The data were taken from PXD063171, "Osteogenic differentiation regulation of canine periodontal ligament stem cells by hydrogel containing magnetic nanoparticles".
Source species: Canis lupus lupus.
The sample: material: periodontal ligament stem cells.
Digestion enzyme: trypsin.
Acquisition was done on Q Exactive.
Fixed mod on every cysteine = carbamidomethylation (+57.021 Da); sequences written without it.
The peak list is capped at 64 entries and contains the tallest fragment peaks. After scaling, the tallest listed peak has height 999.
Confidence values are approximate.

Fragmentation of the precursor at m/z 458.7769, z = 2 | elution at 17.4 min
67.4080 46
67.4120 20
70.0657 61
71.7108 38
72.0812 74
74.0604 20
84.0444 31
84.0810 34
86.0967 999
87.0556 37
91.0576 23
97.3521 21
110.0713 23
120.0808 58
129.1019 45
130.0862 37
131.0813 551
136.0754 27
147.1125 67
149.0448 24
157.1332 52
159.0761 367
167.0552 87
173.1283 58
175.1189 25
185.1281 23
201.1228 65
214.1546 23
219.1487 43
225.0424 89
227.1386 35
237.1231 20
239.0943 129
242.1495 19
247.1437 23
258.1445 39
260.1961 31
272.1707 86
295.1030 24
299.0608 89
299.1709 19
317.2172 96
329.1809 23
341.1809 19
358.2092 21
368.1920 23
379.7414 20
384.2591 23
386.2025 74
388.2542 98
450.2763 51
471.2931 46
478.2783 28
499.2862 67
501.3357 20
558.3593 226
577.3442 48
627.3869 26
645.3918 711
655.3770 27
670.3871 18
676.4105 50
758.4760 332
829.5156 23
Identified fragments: 147.1125 (y1+), 260.1961 (y2+), 317.2172 (y3+), 388.2542 (y4+), 501.3357 (y5+), 558.3593 (y6+), 645.3918 (y7+), 758.4760 (y8+), 379.7414 (y8++), 829.5156 (y9+), 159.0761 (b2+), 129.1019 (y1-H2O+), 130.0862 (y1-NH3+), 627.3869 (y7-H2O+), 341.1809 (b4-H2O+), 131.0813 (a2+), 157.1332 (int. AL-CO), 173.1283 (int. LS-CO), 185.1281 (int. AL), 201.1228 (int. LS), 242.1495 (int. GLA), 258.1445 (int. LSG), 299.1709 (int. GLAG), 329.1809 (int. ALSG), 84.0810 (immonium K-NH3), 86.0967 (immonium L/I)
Possible peptides:
1) SALSGLAGIK	high
Theoretical neutral mass: 915.5389 Da | Precursor mass error: +0.3 ppm | Matched intensity: 71% | Bond coverage: 9 of 9 | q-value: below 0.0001 | Observed mass: 915.539 Da